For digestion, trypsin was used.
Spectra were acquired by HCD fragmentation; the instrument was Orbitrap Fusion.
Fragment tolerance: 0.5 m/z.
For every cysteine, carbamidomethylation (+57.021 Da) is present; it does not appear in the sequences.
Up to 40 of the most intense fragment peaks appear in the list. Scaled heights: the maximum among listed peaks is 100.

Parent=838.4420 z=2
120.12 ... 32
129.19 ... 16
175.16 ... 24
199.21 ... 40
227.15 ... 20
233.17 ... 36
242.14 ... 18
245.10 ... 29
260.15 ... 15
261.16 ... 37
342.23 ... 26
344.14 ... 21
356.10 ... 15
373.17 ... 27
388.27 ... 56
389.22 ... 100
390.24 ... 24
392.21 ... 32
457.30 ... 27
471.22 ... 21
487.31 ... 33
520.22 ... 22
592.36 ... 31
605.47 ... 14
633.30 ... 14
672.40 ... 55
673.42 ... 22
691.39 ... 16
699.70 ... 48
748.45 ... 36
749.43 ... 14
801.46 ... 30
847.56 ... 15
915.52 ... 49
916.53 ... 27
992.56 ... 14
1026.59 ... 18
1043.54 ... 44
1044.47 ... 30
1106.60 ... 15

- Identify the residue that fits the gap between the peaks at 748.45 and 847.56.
  The difference is 99.11, which corresponds to valine (V), residue mass 99.07.

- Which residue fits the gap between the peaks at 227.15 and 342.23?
  The match is aspartate (D): gap 115.08, residue mass 115.03.

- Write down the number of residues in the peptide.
  Length: 17 residues.

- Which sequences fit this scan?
  LLDEVDGSVGVSLSGTK (99%)

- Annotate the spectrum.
  129.19 y1-H2O, 199.21 a2, 227.15 b2, 342.23 b3, 392.21 y4, 471.22 b4, 592.36 y6, 691.39 y7, 748.45 y8, 749.43 y8 M+1, 847.56 y9, 1106.60 y12

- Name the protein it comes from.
  Beta sliding clamp (NS319_04530, A0A147ISK0, Sphingomonas sanguinis), residues 211 to 227 (other genes whose proteins hold it: 2).

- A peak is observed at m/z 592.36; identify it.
  The peak at m/z 592.36 is y6: the last 6 residues (SLSGTK), charge 1+.

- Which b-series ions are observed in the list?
  b2, b3 and b4.

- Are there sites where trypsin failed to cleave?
  Zero missed sites.